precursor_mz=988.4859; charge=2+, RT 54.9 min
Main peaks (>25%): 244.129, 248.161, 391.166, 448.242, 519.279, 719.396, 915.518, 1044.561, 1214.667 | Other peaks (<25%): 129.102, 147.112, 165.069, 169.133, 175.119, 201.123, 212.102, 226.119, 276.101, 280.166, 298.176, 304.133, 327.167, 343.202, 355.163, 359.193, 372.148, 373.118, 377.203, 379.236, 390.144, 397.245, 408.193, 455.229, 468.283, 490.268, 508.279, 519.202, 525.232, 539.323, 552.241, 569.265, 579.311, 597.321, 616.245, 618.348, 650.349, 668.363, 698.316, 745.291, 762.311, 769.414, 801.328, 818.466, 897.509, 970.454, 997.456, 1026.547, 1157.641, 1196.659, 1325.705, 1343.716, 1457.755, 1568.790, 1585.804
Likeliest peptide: SGVM(ox)QNEGIEPVTVAAETK - 99%
PTMs: oxidation on M4
Formula: C82H138N22O32S
Theoretical neutral mass: 1974.9568 Da
Intensity explained: 83%
Bonds covered: 16 of 18
Protein: Acetyl-CoA acetyltransferase (TGME49_301120, A0A125YTZ3)
Location: 212-230
Organism: Toxoplasma gondii
Order taken from the database: S1-V3
Annotated peaks: y1 (147.112), y2 (248.161), y3 (377.203), y4 (448.242), y5 (519.279), y6 (618.348), y7 (719.396), y8 (818.466), y9 (915.518), y10 (1044.561), y11 (1157.641), y12 (1214.667), y13 (1343.716), y14 (1457.755), y15 (1585.804), b3 (244.129), b4 (391.166), b7 (762.311), y1-H2O (129.102), y3-H2O (359.193), y9-H2O (897.509), y10-H2O (1026.547), y12-H2O (1196.659), y13-H2O (1325.705), y15-NH3 (1568.790), b3-H2O (226.119), b4-CH4SO (327.167), b5-CH4SO (455.229), b6-NH3 (616.245), b7-CH4SO (698.316), b7-NH3 (745.291), b8-H2O (801.328), b10-CH4SO (997.456), internal VT (201.123), internal M(ox)Q (276.101), internal PVT-H2O (280.166), internal PVT (298.176), internal GVM(ox) (304.133), internal M(ox)QN (390.144), internal PVTV (397.245), internal PVTVA (468.283), internal PVTVAA (539.323)

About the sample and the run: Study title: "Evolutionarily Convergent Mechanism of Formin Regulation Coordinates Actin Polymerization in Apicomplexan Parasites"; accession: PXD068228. The biological source of the sample is Toxoplasma gondii ME49. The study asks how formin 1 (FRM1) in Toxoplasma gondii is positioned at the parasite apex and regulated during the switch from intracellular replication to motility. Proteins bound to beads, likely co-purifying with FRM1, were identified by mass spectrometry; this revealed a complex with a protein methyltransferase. The sample: strain: ME49; extract: in-gel tryptic digest. For digestion, trypsin was used. MS used: Orbitrap Eclipse.